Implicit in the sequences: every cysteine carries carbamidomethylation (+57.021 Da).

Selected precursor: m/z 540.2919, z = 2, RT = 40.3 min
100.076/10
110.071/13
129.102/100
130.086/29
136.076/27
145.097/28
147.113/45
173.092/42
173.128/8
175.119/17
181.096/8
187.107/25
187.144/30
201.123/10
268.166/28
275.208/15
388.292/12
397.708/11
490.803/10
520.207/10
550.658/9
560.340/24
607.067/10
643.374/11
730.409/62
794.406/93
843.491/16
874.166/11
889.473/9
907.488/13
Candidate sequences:
1. ATISM(ox)GDLKK | 0.99
Precursor mass error: +0.0 ppm
Intensity explained: 76%
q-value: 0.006
Measured neutral mass: 1078.569 Da
Assignments: 129.102 y1-H2O, 130.086 y1-NH3, 145.097 a2, 147.113 y1, 173.092 b2, 173.128 int IS-CO, 201.123 int IS, 268.166 b3-H2O, 275.208 y2, 388.292 y3, 397.708 y7 2+, 560.340 y5, 643.374 y6-CH4SO, 730.409 y7-CH4SO, 794.406 y7, 843.491 y8-CH4SO, 889.473 y8-H2O, 907.488 y8

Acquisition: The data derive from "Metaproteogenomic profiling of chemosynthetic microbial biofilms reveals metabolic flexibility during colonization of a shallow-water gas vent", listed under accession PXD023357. The digest was prepared with trypsin.